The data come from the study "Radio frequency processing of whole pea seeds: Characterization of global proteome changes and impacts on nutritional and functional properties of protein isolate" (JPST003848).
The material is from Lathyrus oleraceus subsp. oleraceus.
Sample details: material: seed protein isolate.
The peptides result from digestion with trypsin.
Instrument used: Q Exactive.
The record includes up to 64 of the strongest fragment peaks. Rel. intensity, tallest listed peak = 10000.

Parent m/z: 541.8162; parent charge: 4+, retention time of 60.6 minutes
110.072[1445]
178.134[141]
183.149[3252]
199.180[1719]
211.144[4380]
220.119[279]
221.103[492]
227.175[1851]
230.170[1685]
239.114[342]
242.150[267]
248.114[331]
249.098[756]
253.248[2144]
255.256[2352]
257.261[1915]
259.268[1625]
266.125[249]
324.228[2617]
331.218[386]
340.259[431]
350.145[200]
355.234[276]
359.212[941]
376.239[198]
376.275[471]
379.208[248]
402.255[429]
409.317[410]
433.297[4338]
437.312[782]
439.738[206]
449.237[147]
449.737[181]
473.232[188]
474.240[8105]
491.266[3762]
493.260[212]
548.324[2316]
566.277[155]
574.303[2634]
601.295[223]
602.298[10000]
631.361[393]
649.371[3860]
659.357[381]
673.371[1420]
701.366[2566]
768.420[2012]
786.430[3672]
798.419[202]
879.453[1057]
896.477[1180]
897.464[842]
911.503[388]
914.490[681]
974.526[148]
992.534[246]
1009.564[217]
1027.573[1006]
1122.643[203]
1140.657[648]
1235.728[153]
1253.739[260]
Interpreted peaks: 376.275: y1; 433.297: y2; 548.324: y3; 649.371: y4; 786.430: y5; 914.490: y6; 1027.573: y7; 1140.657: y8; 1253.739: y9; 359.212: b1; 474.240: b2; 602.298: b3; 701.366: b4; 798.419: b5; 911.503: b6; 631.361: y4-H2O; 768.420: y5-H2O; 896.477: y6-H2O; 897.464: y6-NH3; 449.237: y6-NH3^2+; 1009.564: y7-H2O; 1122.643: y8-H2O; 1235.728: y9-H2O; 331.218: a1; 574.303: a3; 673.371: a4; 183.149: int PL-CO; 199.180: int LI-CO; 211.144: int PL; 221.103: int HT-H2O; 227.175: int LI; 239.114: int HT; 242.150: int IQ; 266.125: int QH; 324.228: int PLI; 340.259: int LII; 355.234: int IIQ; 379.208: int IQH; 437.312: int PLII; 110.072: imm. H; 230.170: tag ion
Possible identities:
- [+229.1629]-EDQVPLIIIQHTDGK[+229.1629]	99%
Mods: a TMT 6/10/11-plex tag on the N-terminus and a TMT 6/10/11-plex tag on K15
Elemental formula: C91[13C]8H164N22[15N]2O29
Monoisotopic mass: 2163.2305 Da
Mass error: +2.4 ppm
Intensity explained: 80%
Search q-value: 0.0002